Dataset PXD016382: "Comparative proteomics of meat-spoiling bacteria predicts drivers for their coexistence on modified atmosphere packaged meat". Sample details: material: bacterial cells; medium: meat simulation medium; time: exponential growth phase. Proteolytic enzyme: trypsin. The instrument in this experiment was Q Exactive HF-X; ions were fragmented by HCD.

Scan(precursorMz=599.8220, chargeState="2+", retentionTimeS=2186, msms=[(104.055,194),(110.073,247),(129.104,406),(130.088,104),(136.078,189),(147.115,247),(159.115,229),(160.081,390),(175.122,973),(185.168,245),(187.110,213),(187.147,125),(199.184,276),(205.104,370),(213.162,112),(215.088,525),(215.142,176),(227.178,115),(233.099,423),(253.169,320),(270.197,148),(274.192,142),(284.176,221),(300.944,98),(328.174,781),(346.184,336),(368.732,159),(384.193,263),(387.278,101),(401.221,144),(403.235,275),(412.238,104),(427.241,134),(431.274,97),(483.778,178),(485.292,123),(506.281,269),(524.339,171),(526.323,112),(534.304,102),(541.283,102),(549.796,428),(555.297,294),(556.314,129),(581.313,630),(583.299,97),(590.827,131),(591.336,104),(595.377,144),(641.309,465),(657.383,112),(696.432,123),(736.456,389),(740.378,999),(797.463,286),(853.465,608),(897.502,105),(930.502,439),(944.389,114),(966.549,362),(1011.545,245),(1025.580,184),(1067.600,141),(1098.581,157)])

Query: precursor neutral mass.
1197.629 Da, calculated as (m/z − 1.00728) × 2.

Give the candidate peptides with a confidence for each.
MTLIVNDQHK
Confidence: 99%

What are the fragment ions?
M immonium at 104.055 | H immonium at 110.073 | y1-H2O at 129.104 | y1-NH3 at 130.088 | y1 at 147.115 | a2 at 205.104 | b2-H2O at 215.088 | b2 at 233.099 | y2 at 284.176 | b3-H2O at 328.174 | b3 at 346.184 | y3 at 412.238 | y7^2+ at 427.241 | y8^2+ at 483.778 | y9^2+ at 534.304 | y5 at 641.309 | y6 at 740.378 | y7 at 853.465 | y8 at 966.549 | y9 at 1067.600

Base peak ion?
The ion observed at m/z 740.378 is y6. It represents the last 6 residues (VNDQHK), charge 1+.

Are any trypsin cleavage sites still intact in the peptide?
Missed cleavages: none.